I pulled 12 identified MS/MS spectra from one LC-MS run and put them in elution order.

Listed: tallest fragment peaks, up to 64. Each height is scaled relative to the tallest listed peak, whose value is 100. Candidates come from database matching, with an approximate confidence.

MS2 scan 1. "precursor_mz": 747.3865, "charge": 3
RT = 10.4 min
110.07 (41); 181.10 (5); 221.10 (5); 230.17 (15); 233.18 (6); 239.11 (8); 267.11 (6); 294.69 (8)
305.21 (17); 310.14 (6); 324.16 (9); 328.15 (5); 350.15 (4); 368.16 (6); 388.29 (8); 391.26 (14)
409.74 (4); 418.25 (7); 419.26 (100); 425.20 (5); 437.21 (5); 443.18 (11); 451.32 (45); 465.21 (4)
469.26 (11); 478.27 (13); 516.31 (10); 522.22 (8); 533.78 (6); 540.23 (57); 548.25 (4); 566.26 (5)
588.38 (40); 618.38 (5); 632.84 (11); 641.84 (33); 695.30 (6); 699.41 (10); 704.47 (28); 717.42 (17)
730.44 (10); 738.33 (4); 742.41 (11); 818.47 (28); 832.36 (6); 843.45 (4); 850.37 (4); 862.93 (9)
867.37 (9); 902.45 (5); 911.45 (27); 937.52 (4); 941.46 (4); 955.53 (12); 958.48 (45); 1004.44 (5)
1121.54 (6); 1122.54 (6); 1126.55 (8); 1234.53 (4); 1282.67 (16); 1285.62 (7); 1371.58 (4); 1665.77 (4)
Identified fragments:
m/z 110.07: Imm-H
m/z 221.10: internal-HT-H2O
m/z 239.11: internal-HT
m/z 267.11: internal-EH
m/z 294.69: y2^2+
m/z 305.21: tag ion
m/z 310.14: internal-PET-H2O
m/z 324.16: internal-PPE
m/z 328.15: internal-PET
m/z 350.15: internal-TEH-H2O
m/z 368.16: internal-TEH
m/z 391.26: a1
m/z 409.74: y4^2+
m/z 419.26: b1
m/z 425.20: internal-PPET
m/z 443.18: internal-PETD
m/z 451.32: y1
m/z 465.21: internal-PTEH
m/z 469.26: y5-H2O^2+
m/z 478.27: y5^2+
m/z 516.31: b2
m/z 533.78: y6-H2O^2+
m/z 540.23: internal-PPETD
m/z 566.26: internal-PTEHT
m/z 588.38: y2
m/z 632.84: y8-H2O^2+
m/z 641.84: y8^2+
m/z 695.30: internal-PTEHTE
m/z 699.41: y3-H2O
m/z 717.42: y3
m/z 742.41: b4
m/z 818.47: y4
m/z 843.45: b5
m/z 862.93: y12^2+
m/z 902.45: y13-H2O^2+
m/z 911.45: y13^2+
m/z 937.52: y5-H2O
m/z 941.46: b6-NH3
m/z 955.53: y5
m/z 958.48: b6
m/z 1282.67: y8
m/z 1285.62: b9
Matches: {"[+304.2071]-NPPETDPTEHTEHK[+304.2071]": "99%"}
Intensity explained: 81%; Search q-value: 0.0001

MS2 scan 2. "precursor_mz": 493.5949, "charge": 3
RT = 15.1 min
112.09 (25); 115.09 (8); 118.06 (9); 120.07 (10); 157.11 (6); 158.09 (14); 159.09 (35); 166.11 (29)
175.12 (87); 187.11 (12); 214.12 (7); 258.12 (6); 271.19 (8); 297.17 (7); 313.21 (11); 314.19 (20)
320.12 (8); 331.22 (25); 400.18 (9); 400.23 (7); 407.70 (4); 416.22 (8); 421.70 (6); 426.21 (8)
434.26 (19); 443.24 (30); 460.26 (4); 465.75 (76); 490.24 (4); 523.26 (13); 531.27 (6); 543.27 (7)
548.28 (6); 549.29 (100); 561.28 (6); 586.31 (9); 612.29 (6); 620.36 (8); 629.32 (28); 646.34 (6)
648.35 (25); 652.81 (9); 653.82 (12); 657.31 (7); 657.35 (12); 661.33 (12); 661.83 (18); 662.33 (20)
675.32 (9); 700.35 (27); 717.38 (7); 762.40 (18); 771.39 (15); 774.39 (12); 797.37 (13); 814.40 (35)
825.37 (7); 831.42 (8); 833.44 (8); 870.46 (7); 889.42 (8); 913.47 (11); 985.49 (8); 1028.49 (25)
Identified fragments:
m/z 112.09: Imm-R-NH3
m/z 157.11: y1-H2O
m/z 158.09: y1-NH3
m/z 159.09: Imm-W
m/z 166.11: y2^2+
m/z 175.12: y1
m/z 214.12: internal-VN
m/z 258.12: internal-AW
m/z 313.21: y2-H2O
m/z 314.19: y2-NH3
m/z 331.22: y2
m/z 400.18: internal-DVNA
m/z 407.70: y6-NH3^2+
m/z 416.22: y6^2+
m/z 434.26: b1
m/z 443.24: y3-NH3
m/z 460.26: y3
m/z 465.75: y7^2+
m/z 523.26: y8^2+
m/z 531.27: b2-H2O
m/z 543.27: internal-AWER
m/z 549.29: b2
m/z 620.36: a3
m/z 629.32: y4-NH3
m/z 646.34: y4
m/z 648.35: b3
m/z 700.35: y5-NH3
m/z 717.38: y5
m/z 762.40: b4
m/z 814.40: y6-NH3
m/z 831.42: y6
m/z 833.44: b5
m/z 913.47: y7-NH3
m/z 1028.49: y8-NH3
Matches: {"[+304.2071]-EDVNAWERR": "99%"}
Intensity explained: 73%; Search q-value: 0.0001

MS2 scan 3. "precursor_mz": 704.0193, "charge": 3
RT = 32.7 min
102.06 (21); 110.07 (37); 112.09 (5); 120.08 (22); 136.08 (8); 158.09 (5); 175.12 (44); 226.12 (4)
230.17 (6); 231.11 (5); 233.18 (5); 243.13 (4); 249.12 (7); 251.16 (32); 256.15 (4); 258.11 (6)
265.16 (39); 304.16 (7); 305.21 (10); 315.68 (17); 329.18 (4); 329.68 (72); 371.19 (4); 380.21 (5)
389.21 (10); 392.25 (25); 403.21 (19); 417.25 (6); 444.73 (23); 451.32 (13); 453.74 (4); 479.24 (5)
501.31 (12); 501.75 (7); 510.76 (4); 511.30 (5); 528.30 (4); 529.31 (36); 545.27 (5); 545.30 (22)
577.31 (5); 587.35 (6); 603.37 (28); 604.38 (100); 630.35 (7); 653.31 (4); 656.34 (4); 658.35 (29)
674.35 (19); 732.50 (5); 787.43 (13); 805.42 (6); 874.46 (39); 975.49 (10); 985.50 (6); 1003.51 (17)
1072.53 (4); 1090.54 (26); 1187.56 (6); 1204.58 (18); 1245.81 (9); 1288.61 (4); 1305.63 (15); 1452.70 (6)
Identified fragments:
m/z 102.06: Imm-E
m/z 110.07: Imm-H
m/z 112.09: Imm-R-NH3
m/z 120.08: Imm-F
m/z 158.09: y1-NH3
m/z 175.12: y1
m/z 231.11: internal-FT-H2O
m/z 243.13: internal-LE
m/z 249.12: internal-FT
m/z 256.15: b2-H2O^2+
m/z 258.11: internal-EQ
m/z 265.16: b2^2+
m/z 304.16: y2
m/z 305.21: tag ion
m/z 329.68: b3^2+
m/z 371.19: internal-LEQ
m/z 392.25: b1
m/z 403.21: b4^2+
m/z 417.25: y3
m/z 444.73: b5-H2O^2+
m/z 453.74: b5^2+
m/z 501.31: a2
m/z 501.75: b6-H2O^2+
m/z 510.76: b6^2+
m/z 511.30: b2-H2O
m/z 529.31: b2
m/z 545.27: b7-H2O^2+
m/z 545.30: y4
m/z 630.35: a3
m/z 656.34: y5-H2O
m/z 658.35: b3
m/z 674.35: y5
m/z 787.43: y6
m/z 805.42: b4
m/z 874.46: y7
m/z 985.50: y8-H2O
m/z 1003.51: y8
m/z 1072.53: y9-H2O
m/z 1090.54: y9
m/z 1187.56: y10-NH3
m/z 1204.58: y10
m/z 1288.61: y11-NH3
m/z 1305.63: y11
m/z 1452.70: y12
Matches: {"[+304.2071]-SHEFTNSESLEQLER": "99%"}
Intensity explained: 71%; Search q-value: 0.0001

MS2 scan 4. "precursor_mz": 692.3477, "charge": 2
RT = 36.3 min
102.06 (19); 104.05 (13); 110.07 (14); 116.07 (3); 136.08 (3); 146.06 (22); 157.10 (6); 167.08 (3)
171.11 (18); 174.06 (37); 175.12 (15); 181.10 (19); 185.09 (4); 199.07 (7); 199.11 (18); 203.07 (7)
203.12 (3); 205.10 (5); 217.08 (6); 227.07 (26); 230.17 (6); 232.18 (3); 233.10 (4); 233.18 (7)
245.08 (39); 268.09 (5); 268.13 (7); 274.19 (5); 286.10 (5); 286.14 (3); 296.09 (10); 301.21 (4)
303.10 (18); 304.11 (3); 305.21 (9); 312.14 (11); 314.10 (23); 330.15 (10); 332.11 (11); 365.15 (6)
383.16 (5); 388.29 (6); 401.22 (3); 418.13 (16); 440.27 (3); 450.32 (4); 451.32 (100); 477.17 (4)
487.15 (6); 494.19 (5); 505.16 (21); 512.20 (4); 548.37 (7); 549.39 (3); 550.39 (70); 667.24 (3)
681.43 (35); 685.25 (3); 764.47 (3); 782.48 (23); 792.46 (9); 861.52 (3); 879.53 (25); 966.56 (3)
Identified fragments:
m/z 102.06: Imm-E
m/z 104.05: Imm-M
m/z 146.06: a1
m/z 157.10: internal-SP-CO
m/z 167.08: internal-SP-H2O
m/z 171.11: internal-PT-CO
m/z 174.06: b1
m/z 181.10: internal-PT-H2O
m/z 185.09: internal-SP
m/z 199.11: internal-PT
m/z 203.07: internal-DS
m/z 205.10: internal-TM-CO
m/z 217.08: internal-ED-CO
m/z 227.07: internal-ED-H2O
m/z 233.10: internal-TM
m/z 245.08: internal-ED
m/z 268.13: internal-SPT-H2O
m/z 286.14: internal-SPT
m/z 303.10: b2
m/z 305.21: tag ion
m/z 312.14: internal-PTM-H2O
m/z 314.10: internal-EDS-H2O
m/z 330.15: internal-PTM
m/z 332.11: internal-EDS
m/z 418.13: b3
m/z 440.27: y5^2+
m/z 451.32: y1
m/z 477.17: a4
m/z 487.15: b4-H2O
m/z 505.16: b4
m/z 550.39: y2
m/z 681.43: y3
m/z 685.25: b6-H2O
m/z 764.47: y4-H2O
m/z 782.48: y4
m/z 861.52: y5-H2O
m/z 879.53: y5
m/z 966.56: y6
Matches: {"[+42.0106]-MEDSPTMVK[+304.2071]": "99%"}
Intensity explained: 82%; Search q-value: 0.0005

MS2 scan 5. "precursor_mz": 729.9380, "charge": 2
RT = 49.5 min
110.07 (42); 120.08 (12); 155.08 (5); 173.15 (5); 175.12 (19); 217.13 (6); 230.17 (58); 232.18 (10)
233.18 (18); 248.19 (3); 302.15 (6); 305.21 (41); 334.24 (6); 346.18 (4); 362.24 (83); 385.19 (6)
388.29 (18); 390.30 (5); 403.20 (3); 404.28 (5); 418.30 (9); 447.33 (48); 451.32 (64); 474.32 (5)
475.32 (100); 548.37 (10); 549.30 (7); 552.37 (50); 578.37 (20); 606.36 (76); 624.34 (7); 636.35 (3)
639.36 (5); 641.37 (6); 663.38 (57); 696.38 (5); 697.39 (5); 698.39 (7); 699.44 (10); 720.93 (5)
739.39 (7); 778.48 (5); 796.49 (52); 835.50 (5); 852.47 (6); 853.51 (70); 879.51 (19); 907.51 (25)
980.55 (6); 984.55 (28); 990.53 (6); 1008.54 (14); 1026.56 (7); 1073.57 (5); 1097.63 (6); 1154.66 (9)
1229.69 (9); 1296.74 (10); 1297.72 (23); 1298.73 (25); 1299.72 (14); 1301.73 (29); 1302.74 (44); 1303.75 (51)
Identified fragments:
m/z 120.08: Imm-F
m/z 155.08: internal-GP
m/z 302.15: internal-GPF
m/z 305.21: tag ion
m/z 334.24: a1
m/z 346.18: internal-PFT
m/z 362.24: b1
m/z 403.20: internal-GPFT
m/z 447.33: a2
m/z 451.32: y1
m/z 475.32: b2
m/z 552.37: y2
m/z 578.37: a3
m/z 606.36: b3
m/z 663.38: b4
m/z 699.44: y3
m/z 720.93: p-H2O^2+
m/z 778.48: y4-H2O
m/z 796.49: y4
m/z 835.50: y5-H2O
m/z 853.51: y5
m/z 879.51: a6
m/z 907.51: b6
m/z 984.55: y6
m/z 1097.63: y7
Matches: {"[+304.2071]-GLMGPFTK[+304.2071]": "99%"}
Intensity explained: 60%; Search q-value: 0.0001

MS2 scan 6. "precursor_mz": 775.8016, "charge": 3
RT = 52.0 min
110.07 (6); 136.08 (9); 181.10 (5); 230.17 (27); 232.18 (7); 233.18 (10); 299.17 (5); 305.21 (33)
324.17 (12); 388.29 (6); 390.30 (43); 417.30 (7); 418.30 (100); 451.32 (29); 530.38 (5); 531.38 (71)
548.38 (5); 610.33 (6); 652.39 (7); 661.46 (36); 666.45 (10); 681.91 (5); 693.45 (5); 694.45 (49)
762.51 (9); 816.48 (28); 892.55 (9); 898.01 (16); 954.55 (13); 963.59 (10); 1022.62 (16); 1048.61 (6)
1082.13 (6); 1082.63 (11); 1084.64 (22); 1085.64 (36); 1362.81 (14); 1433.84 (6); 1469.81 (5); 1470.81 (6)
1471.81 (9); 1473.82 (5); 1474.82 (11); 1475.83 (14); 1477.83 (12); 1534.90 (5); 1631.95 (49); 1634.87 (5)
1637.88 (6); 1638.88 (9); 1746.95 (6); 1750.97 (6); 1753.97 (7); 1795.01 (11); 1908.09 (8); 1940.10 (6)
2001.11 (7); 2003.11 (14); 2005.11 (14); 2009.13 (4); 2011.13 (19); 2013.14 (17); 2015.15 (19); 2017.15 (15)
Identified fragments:
m/z 136.08: Imm-Y
m/z 305.21: tag ion
m/z 390.30: a1
m/z 418.30: b1
m/z 451.32: y1
m/z 531.38: b2
m/z 610.33: internal-PTAPSR
m/z 652.39: b9^2+
m/z 661.46: y3
m/z 666.45: a3
m/z 681.91: y9^2+
m/z 694.45: b3
m/z 762.51: y4
m/z 816.48: y12^2+
m/z 892.55: b5
m/z 898.01: y13^2+
m/z 954.55: y14^2+
m/z 963.59: b6
m/z 1022.62: y6
m/z 1362.81: y9
m/z 1433.84: y10
m/z 1534.90: y11
m/z 1631.95: y12
m/z 1795.01: y13
m/z 1908.09: y14
Matches: {"[+304.2071]-IIYPTAPSRPYTPLK[+304.2071]": "99%"}
Intensity explained: 60%; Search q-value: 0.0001

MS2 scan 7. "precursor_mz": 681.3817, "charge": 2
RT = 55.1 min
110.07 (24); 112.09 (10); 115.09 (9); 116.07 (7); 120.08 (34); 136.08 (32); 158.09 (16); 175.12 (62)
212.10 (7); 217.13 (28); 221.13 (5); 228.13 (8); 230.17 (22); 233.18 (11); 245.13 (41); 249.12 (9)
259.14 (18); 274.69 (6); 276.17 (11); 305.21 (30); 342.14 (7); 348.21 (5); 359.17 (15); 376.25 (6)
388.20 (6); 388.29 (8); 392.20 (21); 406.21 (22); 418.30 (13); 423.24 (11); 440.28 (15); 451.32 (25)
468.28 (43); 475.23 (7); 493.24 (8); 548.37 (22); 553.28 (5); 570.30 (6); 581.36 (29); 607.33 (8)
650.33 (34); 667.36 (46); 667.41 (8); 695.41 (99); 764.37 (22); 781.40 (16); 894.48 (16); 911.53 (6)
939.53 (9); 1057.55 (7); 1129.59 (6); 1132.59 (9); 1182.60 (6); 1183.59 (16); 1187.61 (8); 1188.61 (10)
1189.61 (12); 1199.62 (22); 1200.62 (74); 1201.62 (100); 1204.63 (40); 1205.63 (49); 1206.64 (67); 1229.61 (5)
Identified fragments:
m/z 112.09: Imm-R-NH3
m/z 120.08: Imm-F
m/z 136.08: Imm-Y
m/z 158.09: y1-NH3
m/z 175.12: y1
m/z 212.10: internal-NP
m/z 217.13: internal-PF-CO
m/z 221.13: internal-FT-CO
m/z 228.13: internal-LN
m/z 245.13: internal-PF
m/z 249.12: internal-FT
m/z 259.14: y2-NH3
m/z 276.17: y2
m/z 305.21: tag ion
m/z 359.17: internal-NPF
m/z 392.20: internal-PFF
m/z 406.21: y3-NH3
m/z 423.24: y3
m/z 440.28: a1
m/z 468.28: b1
m/z 493.24: internal-PFFT
m/z 553.28: y4-NH3
m/z 570.30: y4
m/z 581.36: b2
m/z 650.33: y5-NH3
m/z 667.36: y5
m/z 667.41: a3
m/z 695.41: b3
m/z 764.37: y6-NH3
m/z 781.40: y6
m/z 894.48: y7
m/z 911.53: a5
m/z 939.53: b5
Matches: {"[+304.2071]-YLNPFFTR": "99%"}
Intensity explained: 55%; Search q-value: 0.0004

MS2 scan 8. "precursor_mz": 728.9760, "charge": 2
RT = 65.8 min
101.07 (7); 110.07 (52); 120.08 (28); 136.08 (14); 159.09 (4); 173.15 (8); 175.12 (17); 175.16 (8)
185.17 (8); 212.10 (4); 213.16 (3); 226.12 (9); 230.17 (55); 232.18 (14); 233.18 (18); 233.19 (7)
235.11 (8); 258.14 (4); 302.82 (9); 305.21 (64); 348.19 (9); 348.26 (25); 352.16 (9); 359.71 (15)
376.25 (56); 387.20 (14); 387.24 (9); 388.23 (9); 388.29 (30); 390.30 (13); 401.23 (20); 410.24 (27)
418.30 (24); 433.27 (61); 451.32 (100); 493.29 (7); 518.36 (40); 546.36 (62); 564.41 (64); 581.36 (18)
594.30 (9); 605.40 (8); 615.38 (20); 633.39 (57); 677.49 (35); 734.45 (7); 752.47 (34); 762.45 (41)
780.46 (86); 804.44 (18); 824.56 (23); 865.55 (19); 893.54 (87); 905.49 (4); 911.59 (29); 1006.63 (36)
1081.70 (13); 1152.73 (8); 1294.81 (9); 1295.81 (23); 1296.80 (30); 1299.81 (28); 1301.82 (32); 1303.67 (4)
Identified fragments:
m/z 120.08: Imm-F
m/z 235.11: internal-SF
m/z 258.14: internal-GIS
m/z 305.21: tag ion
m/z 348.19: internal-ISF
m/z 348.26: a1
m/z 376.25: b1
m/z 433.27: b2
m/z 451.32: y1
m/z 518.36: a3
m/z 546.36: b3
m/z 564.41: y2
m/z 605.40: a4
m/z 615.38: b4-H2O
m/z 633.39: b4
m/z 677.49: y3
m/z 752.47: a5
m/z 762.45: b5-H2O
m/z 780.46: b5
m/z 824.56: y4
m/z 865.55: a6
m/z 893.54: b6
m/z 911.59: y5
m/z 1006.63: b7
m/z 1081.70: y7
Matches: {"[+304.2071]-AGISFIIK[+304.2071]": "99%"}
Intensity explained: 63%; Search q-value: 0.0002

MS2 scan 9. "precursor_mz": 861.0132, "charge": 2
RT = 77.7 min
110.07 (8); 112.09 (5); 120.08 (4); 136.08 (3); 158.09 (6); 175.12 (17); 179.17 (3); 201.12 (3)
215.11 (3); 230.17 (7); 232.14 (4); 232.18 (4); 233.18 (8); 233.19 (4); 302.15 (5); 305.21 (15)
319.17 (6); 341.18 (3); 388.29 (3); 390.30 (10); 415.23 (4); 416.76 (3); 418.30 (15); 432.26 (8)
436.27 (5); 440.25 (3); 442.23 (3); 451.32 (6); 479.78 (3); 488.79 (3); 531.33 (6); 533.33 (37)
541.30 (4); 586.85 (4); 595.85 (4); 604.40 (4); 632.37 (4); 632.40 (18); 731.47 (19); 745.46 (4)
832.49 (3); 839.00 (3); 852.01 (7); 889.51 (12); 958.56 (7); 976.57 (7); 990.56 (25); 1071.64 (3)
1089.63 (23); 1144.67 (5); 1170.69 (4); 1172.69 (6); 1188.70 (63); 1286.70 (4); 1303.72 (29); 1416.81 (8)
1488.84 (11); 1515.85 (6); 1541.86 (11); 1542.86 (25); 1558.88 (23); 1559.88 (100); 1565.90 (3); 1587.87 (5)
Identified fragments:
m/z 112.09: Imm-R-NH3
m/z 158.09: y1-NH3
m/z 175.12: y1
m/z 201.12: internal-VT
m/z 215.11: y2-NH3
m/z 232.14: y2
m/z 302.15: y3-NH3
m/z 305.21: tag ion
m/z 319.17: y3
m/z 390.30: a1
m/z 415.23: y4-NH3
m/z 418.30: b1
m/z 432.26: y4
m/z 531.33: y5
m/z 533.33: b2
m/z 604.40: a3
m/z 632.37: y6
m/z 632.40: b3
m/z 731.47: b4
m/z 745.46: y7
m/z 832.49: y8
m/z 852.01: p-H2O^2+
m/z 889.51: y9
m/z 958.56: b7-H2O
m/z 976.57: b7
m/z 990.56: y10
m/z 1071.64: b8-H2O
m/z 1170.69: y12-H2O
m/z 1172.69: b9-H2O
m/z 1188.70: y12
m/z 1286.70: y13-NH3
m/z 1303.72: y13
Matches: {"[+304.2071]-LDVVTGSLTVLSGR": "99%"}
Intensity explained: 54%; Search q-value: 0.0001

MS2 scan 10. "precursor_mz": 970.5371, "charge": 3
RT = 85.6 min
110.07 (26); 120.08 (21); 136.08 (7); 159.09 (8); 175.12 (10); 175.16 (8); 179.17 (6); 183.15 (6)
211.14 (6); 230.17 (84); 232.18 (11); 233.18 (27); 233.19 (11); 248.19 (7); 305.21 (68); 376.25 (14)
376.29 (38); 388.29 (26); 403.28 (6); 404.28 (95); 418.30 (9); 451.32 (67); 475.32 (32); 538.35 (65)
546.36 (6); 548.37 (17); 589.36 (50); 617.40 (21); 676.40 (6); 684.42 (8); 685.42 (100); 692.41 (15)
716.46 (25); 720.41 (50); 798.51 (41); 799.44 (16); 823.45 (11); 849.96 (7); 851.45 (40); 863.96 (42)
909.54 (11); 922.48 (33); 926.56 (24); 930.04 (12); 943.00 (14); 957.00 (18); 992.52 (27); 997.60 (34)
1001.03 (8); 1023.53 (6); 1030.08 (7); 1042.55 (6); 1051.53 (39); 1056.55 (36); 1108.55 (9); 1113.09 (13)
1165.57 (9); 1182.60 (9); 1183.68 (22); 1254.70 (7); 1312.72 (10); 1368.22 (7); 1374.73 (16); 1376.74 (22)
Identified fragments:
m/z 120.08: Imm-F
m/z 159.09: Imm-W
m/z 305.21: tag ion
m/z 376.29: a1
m/z 404.28: b1
m/z 451.32: y1
m/z 475.32: b2
m/z 538.35: y2
m/z 589.36: b3
m/z 676.40: internal-EGGK[+304.2071]
m/z 685.42: y3
m/z 692.41: a4
m/z 720.41: b4
m/z 798.51: y4
m/z 799.44: b10^2+
m/z 823.45: a5
m/z 851.45: b5
m/z 863.96: b11^2+
m/z 909.54: y5-NH3
m/z 922.48: b6
m/z 926.56: y5
m/z 930.04: y11^2+
m/z 957.00: b12^2+
m/z 992.52: b13^2+
m/z 997.60: y6
m/z 1023.53: a7
m/z 1030.08: y13^2+
m/z 1051.53: b7
m/z 1056.55: b14^2+
m/z 1108.55: b8
m/z 1113.09: b15^2+
m/z 1165.57: b9
m/z 1183.68: y7
m/z 1312.72: y8
Matches: {"[+304.2071]-VANMMAEGGK[+304.2071]EWAQIFSK[+304.2071]": "99%"}
Intensity explained: 71%; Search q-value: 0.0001

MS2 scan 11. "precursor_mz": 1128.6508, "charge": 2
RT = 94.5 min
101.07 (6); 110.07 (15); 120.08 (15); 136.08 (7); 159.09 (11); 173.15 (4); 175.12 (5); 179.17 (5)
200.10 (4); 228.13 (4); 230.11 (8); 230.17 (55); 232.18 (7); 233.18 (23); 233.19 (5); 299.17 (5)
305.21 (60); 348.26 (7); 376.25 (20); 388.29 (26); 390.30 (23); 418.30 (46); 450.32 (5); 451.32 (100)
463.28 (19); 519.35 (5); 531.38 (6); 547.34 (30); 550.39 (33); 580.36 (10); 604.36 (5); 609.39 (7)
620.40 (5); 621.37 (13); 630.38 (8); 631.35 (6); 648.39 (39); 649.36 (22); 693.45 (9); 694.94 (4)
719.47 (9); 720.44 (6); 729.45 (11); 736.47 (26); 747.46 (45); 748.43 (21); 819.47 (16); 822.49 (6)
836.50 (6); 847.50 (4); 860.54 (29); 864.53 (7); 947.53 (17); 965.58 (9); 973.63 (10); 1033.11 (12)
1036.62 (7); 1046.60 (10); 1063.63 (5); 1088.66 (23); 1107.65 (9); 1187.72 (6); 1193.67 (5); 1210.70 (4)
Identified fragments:
m/z 101.07: Imm-Q
m/z 120.08: Imm-F
m/z 159.09: Imm-W
m/z 299.17: internal-VAQ
m/z 305.21: tag ion
m/z 348.26: a1
m/z 376.25: b1
m/z 451.32: y1
m/z 463.28: b2
m/z 580.36: y2
m/z 621.37: a3
m/z 631.35: b3-H2O
m/z 649.36: b3
m/z 693.45: y3
m/z 720.44: a4
m/z 748.43: b4
m/z 819.47: b5
m/z 822.49: y4
m/z 947.53: b6
m/z 1046.60: b7
m/z 1063.63: y6
m/z 1193.67: b8
m/z 1210.70: y7
Matches: {"[+304.2071]-ASWVAQVFLQELEK[+304.2071]": "99%"}
Intensity explained: 40%; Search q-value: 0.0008

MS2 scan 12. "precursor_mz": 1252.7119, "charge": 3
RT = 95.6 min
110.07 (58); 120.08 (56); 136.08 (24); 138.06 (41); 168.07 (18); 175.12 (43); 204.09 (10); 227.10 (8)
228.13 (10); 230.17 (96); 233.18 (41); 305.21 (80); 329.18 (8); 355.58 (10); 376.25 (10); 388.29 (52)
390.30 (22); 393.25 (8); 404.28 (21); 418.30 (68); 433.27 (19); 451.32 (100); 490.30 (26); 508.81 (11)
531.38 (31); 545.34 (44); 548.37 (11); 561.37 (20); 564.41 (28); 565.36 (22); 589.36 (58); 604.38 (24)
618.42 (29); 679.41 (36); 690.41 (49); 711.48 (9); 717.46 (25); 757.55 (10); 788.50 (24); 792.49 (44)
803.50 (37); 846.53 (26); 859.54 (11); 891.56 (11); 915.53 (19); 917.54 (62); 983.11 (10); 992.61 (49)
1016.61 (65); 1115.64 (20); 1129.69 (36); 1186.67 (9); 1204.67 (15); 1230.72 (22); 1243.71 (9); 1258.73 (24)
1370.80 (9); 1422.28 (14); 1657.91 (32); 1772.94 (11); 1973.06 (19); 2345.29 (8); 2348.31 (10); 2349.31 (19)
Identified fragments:
m/z 228.13: internal-AGV
m/z 305.21: tag ion
m/z 329.18: internal-TLN
m/z 433.27: b2
m/z 451.32: y1
m/z 490.30: b3
m/z 561.37: a4
m/z 565.36: y2
m/z 589.36: b4
m/z 679.41: y3
m/z 690.41: b5
m/z 792.49: y4
m/z 803.50: b6
m/z 891.56: y5
m/z 917.54: b7
m/z 983.11: y12^2+
m/z 992.61: y6
m/z 1016.61: b8
m/z 1129.69: b9
m/z 1258.73: b10
Matches: {"[+304.2071]-GAGVTLNVLEMTADDLENALK[+304.2071]TVINNK[+304.2071]": "99%"}
Intensity explained: 41%; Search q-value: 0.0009

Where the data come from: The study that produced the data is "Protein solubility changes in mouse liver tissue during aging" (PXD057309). Sample organism: Mus musculus. Sample details: run type: fraction series; material: liver; fraction: 15. Proteins were subjected to digestion with trypsin. The mass spectrometer used was Orbitrap Exploris 480, with HCD as the fragmentation method.